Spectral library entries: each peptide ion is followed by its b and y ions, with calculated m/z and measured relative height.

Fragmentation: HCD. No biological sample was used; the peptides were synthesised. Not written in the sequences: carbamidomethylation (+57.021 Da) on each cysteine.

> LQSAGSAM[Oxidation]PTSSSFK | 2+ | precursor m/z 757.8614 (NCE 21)
147.113 : 0.040 y1
242.150 : 0.870 b2
294.181 : 0.030 y2
329.182 : 0.240 b3
381.213 : 0.040 y3
400.219 : 0.140 b4
457.241 : 0.070 b5
468.245 : 0.060 y4
544.273 : 0.070 b6
555.277 : 0.080 y5
558.255 : 0.020 y11^2
593.774 : 0.030 y12^2
615.310 : 0.090 b7
637.290 : 0.540 y13^2
656.325 : 0.010 y6
701.319 : 0.200 y14^2
753.378 : 0.720 y7
762.345 : 0.290 b8
900.413 : 0.230 y8
960.445 : 0.030 b10
971.450 : 0.220 y9
1047.478 : 0.030 b11
1058.482 : 0.160 y10
1115.504 : 0.450 y11
1134.510 : 0.020 b12
1186.541 : 0.210 y12
1221.542 : 0.010 b13
1273.573 : 1.000 y13
1368.610 : 0.020 b14

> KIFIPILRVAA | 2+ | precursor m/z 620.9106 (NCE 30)
242.186 : 0.070 b2
370.245 : 0.040 y7^2
389.255 : 0.060 b3
416.262 : 0.020 y4
502.339 : 0.170 b4
529.346 : 0.020 y5
576.387 : 0.020 b10^2
642.430 : 0.020 y6
739.482 : 1.000 y7
852.567 : 0.140 y8
999.635 : 0.470 y9
1112.719 : 0.120 y10

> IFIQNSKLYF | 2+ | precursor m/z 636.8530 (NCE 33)
166.086 : 0.400 y1
261.160 : 1.000 b2
329.150 : 0.210 y2
374.244 : 0.070 b3
416.240 : 0.020 b7^2
450.235 : 0.020 y7^2
502.302 : 0.020 b4
506.777 : 0.030 y8^2
570.329 : 0.100 y4
580.311 : 0.020 y9^2
657.361 : 0.100 y5
703.377 : 0.060 b6
771.404 : 0.250 y6
831.472 : 0.180 b7
899.462 : 0.180 y7
944.556 : 0.220 b8
1012.546 : 0.200 y8
1107.620 : 0.030 b9
1159.615 : 0.050 y9

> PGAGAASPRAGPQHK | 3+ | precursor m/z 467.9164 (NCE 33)
147.113 : 0.140 y1
155.081 : 0.520 b2
226.119 : 0.210 b3
283.140 : 0.100 b4
284.172 : 0.230 y2
354.177 : 0.040 b5
425.214 : 0.040 b6
445.751 : 0.020 y8^2
489.267 : 0.040 y9^2
524.786 : 0.140 y10^2
559.789 : 0.100 b13^2
560.305 : 0.170 y11^2
566.305 : 0.040 y5
588.815 : 0.460 y12^2
624.334 : 0.290 y13^2
637.342 : 0.090 y6
652.845 : 1.000 y14^2
765.400 : 0.090 b9
836.437 : 0.030 b10
890.495 : 0.190 y8
893.459 : 0.150 b11
977.528 : 0.100 y9
1048.565 : 0.120 y10

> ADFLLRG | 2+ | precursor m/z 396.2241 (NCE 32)
187.071 : 0.200 b2
232.140 : 0.100 y2
303.192 : 0.020 y5^2
334.140 : 0.050 b3
345.224 : 0.740 y3
458.309 : 0.870 y4
605.377 : 1.000 y5
720.404 : 0.310 y6

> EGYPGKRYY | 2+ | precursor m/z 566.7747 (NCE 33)
182.081 : 0.020 y1
187.071 : 0.110 b2
343.685 : 0.010 y5^2
350.135 : 0.030 b3
392.211 : 0.740 y6^2
473.743 : 0.070 y7^2
476.238 : 0.060 b8^2
501.246 : 0.040 y3
502.253 : 0.050 y8^2
629.341 : 0.060 y4
686.362 : 0.260 y5
783.415 : 1.000 y6
946.478 : 0.030 y7
1003.500 : 0.020 y8

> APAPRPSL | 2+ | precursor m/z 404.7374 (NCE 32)
169.097 : 0.340 b2
240.134 : 0.030 b3
285.174 : 0.070 y5^2
316.187 : 0.060 y3
369.219 : 0.150 y7^2
472.288 : 0.030 y4
569.341 : 1.000 y5
640.378 : 0.590 y6
737.430 : 0.180 y7

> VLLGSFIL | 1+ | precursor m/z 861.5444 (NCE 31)
213.160 : 1.000 b2
245.186 : 0.370 y2
326.244 : 0.300 b3
383.265 : 0.360 b4
470.297 : 0.300 b5
617.366 : 0.680 b6
649.392 : 0.130 y6
730.450 : 0.150 b7

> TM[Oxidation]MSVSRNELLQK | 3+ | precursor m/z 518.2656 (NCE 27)
147.113 : 0.071 y1
249.090 : 0.151 b2
275.171 : 0.020 y2
380.131 : 0.020 b3
388.255 : 0.020 y3
494.283 : 0.030 y8^2
501.340 : 0.010 y4
526.729 : 0.030 b9^2
543.817 : 0.061 y9^2
583.271 : 0.020 b10^2
587.333 : 0.263 y10^2
652.853 : 1.000 y11^2
726.371 : 0.131 y12^2
744.425 : 0.010 y6

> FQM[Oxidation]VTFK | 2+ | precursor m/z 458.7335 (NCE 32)
147.113 : 0.900 y1
276.134 : 0.660 b2
294.181 : 0.670 y2
395.229 : 0.740 y3
423.170 : 0.160 b3
494.297 : 0.450 y4
522.238 : 0.030 b4
623.286 : 0.080 b5
641.333 : 1.000 y5
769.391 : 0.430 y6

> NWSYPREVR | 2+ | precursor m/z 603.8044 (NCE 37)
175.119 : 0.730 y1
274.187 : 1.000 y2
301.130 : 0.380 b2
328.696 : 0.150 y5^2
388.162 : 0.120 b3
403.230 : 0.060 y3
410.227 : 0.070 y6^2
453.743 : 0.070 y7^2
546.783 : 0.110 y8^2
559.331 : 0.030 y4
656.384 : 0.100 y5
804.379 : 0.120 b6
819.447 : 0.060 y6
933.421 : 0.310 b7
1032.490 : 0.080 b8

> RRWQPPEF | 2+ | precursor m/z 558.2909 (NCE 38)
166.086 : 0.121 y1
313.210 : 0.106 b2
314.177 : 0.136 b4^2
362.704 : 0.273 b5^2
392.182 : 0.530 y3
411.230 : 0.136 b6^2
475.751 : 0.318 b7^2
489.234 : 1.000 y4
499.289 : 0.273 b3
627.347 : 0.242 b4
959.473 : 0.045 y7